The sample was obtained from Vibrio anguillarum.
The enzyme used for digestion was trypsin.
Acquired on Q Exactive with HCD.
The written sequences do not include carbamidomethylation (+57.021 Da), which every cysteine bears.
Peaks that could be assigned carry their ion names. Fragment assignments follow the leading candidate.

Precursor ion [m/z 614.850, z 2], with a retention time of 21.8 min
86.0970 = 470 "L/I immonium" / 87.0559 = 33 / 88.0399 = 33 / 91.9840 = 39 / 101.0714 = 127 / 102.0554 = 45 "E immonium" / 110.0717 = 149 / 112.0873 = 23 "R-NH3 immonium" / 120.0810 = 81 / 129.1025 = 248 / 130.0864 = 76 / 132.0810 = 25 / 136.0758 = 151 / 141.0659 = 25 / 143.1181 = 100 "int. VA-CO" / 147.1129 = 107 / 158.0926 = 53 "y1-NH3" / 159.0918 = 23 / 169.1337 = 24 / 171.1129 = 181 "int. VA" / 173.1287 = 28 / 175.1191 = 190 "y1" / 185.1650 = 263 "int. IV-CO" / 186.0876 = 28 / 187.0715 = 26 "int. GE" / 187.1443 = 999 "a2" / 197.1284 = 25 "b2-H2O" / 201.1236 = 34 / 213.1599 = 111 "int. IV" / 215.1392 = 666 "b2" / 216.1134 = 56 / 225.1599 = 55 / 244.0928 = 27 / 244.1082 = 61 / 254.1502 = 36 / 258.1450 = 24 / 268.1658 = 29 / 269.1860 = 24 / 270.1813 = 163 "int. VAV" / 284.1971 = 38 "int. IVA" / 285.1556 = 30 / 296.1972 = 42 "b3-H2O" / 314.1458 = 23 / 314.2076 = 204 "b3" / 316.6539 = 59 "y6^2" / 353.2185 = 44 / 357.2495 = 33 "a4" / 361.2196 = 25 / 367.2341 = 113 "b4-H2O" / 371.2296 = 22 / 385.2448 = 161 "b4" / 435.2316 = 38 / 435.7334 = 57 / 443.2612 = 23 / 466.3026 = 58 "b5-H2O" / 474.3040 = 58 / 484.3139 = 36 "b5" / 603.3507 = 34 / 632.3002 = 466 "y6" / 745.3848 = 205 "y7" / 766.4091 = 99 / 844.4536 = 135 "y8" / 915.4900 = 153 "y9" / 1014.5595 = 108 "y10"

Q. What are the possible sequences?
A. TIVAVLPSSGER
Est. probability: 99%